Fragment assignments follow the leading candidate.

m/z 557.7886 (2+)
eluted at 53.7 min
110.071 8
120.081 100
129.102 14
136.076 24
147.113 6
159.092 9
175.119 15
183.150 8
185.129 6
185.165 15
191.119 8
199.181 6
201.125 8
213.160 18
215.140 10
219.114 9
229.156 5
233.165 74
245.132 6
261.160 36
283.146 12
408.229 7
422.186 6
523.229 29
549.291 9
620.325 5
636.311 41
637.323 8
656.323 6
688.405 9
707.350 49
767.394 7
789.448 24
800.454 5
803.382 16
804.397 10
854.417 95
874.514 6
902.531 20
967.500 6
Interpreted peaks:
immonium F 120.08
y1 175.12
int(AL) 185.13
int(FA-CO) 191.12
int(LT) 215.14
int(FA) 219.11
a2 233.17
b2 261.16
b3 408.23
y3 422.19
y4 523.23
y5 636.31
y6 707.35
y7 854.42
y8 967.50
Peptide: FLFALTC[+57.0215]SR (99%)
Modified residues: carbamidomethylation on C7 | Calculated monoisotopic mass: 1113.5641 Da | Intensity explained: 65% | Cleavages seen: 7 of 8 | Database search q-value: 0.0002 | Precursor neutral mass: 1113.563 Da

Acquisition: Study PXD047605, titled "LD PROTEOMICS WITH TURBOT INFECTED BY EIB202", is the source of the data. The origin of the sample is Scophthalmus maximus. Experimental condition: material: liver lipid droplets; time: 48 hours post-injection; treatment: PBS injection (control). enzyme=trypsin. Measured on Q Exactive HF (HCD).